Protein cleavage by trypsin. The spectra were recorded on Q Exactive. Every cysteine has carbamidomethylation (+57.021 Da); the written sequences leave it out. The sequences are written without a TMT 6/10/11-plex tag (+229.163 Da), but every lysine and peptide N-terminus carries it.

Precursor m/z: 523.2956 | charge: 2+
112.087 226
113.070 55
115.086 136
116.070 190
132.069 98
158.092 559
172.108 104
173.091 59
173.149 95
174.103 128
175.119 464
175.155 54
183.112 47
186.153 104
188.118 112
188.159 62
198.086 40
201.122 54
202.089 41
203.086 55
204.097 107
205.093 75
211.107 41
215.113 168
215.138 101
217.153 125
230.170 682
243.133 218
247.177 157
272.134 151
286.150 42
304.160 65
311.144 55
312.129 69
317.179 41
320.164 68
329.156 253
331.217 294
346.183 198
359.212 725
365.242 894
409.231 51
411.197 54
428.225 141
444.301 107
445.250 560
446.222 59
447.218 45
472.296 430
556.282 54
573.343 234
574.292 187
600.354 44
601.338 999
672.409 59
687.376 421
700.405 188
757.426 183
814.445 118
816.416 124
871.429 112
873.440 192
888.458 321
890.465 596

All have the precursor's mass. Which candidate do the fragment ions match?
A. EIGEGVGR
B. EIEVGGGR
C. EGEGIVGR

EIEVGGGR (B).

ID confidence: 99%
Labelled peaks:
imm. R-NH3: 112.087
y1-NH3+: 158.092
y1+: 175.119
y2-NH3+: 215.113
int. IE-CO: 215.138
cleaved tag: 230.170
int. IE: 243.133
y3-NH3+: 272.134
y4-NH3+: 329.156
a1+: 331.217
y4+: 346.183
b1+: 359.212
y5-NH3+: 428.225
a2+: 444.301
y5+: 445.250
b2+: 472.296
y6-H2O+: 556.282
a3+: 573.343
y6+: 574.292
b3+: 601.338
a4+: 672.409
y7+: 687.376
b4+: 700.405
b5+: 757.426
b6+: 814.445